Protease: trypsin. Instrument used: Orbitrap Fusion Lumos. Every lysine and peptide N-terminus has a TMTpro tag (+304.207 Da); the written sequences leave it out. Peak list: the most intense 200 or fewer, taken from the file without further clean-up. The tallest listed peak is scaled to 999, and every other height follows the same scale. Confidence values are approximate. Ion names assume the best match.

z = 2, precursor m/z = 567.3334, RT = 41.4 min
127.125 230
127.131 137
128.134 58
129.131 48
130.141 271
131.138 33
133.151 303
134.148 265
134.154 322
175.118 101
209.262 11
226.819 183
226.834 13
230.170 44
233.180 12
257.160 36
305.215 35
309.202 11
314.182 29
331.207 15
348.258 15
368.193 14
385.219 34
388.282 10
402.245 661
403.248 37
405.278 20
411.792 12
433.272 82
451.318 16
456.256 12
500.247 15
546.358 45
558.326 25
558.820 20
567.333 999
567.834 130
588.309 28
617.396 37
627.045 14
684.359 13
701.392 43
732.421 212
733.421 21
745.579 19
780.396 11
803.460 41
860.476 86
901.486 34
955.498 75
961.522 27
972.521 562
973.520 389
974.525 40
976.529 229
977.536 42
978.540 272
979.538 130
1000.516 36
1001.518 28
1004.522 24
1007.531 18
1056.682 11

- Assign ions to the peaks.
  175.118 → y1 +R
331.207 → y3 +GV
402.245 → y4 +A
588.309 → y6 +AD
701.392 → y7 +L
433.272 → b1 +Q
546.358 → b2 +L
617.396 → b3 +A
732.421 → b4 +D
803.460 → b5 +A
860.476 → b6 +G
257.160 → y2-17
314.182 → y3-17
385.219 → y4-17
500.247 → y5-17
684.359 → y7-17
405.278 → a1
558.326 → prec-18^2
558.820 → prec-17^2
567.333 → prec^2
305.215 → tag ion
127.125 → tag reporter
127.131 → tag reporter
128.134 → tag reporter
129.131 → tag reporter
130.141 → tag reporter
131.138 → tag reporter
133.151 → tag reporter
134.148 → tag reporter
134.154 → tag reporter
403.248 → y4 isotope
567.834 → prec^2 isotope
733.421 → b4 isotope

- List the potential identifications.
  QLADAGVR
Confidence: 99%

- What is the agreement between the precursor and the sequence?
  m/z calculated: 567.3335. Resulting error: -0.2 ppm.